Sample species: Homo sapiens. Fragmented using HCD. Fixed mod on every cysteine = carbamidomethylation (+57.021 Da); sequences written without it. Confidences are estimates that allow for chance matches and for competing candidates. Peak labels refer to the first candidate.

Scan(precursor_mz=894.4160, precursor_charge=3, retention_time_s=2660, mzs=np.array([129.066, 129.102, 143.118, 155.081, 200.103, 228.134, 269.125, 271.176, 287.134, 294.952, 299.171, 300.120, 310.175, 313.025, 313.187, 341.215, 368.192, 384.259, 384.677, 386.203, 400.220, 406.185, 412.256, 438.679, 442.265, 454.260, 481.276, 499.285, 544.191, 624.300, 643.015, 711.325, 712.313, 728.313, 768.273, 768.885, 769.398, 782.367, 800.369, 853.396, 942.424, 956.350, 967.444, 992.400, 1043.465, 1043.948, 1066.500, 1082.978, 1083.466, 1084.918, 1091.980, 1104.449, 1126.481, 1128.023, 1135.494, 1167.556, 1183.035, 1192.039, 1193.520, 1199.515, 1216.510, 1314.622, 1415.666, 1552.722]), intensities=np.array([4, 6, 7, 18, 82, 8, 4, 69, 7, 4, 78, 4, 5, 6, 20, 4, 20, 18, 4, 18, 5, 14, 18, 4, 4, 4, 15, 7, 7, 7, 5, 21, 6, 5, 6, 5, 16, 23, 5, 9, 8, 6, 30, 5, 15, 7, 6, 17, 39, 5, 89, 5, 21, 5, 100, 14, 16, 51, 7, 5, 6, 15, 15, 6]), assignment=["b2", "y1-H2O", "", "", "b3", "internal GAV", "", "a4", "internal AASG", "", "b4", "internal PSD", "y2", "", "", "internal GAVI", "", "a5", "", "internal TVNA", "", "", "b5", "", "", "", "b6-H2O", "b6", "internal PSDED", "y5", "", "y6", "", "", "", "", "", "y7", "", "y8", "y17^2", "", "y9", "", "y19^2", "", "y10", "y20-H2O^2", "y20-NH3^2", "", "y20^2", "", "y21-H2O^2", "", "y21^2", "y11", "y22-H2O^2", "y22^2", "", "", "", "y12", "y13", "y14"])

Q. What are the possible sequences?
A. AGAVISPSDEDSHTFTVNAASGEQYK
Posterior probability: 99%

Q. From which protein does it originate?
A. Oxysterol-binding protein-related protein 11 (OSBPL11, Q9BXB4), residues 109 to 134.

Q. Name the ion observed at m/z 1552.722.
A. The peak at m/z 1552.722 is the ion y14, which here means the last 14 residues (HTFTVNAASGEQYK), charge 1+.

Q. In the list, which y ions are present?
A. y2, y5, y6, y7, y8, y9, y10, y11, y12, y13, y14, y17, y19, y20, y21 and y22.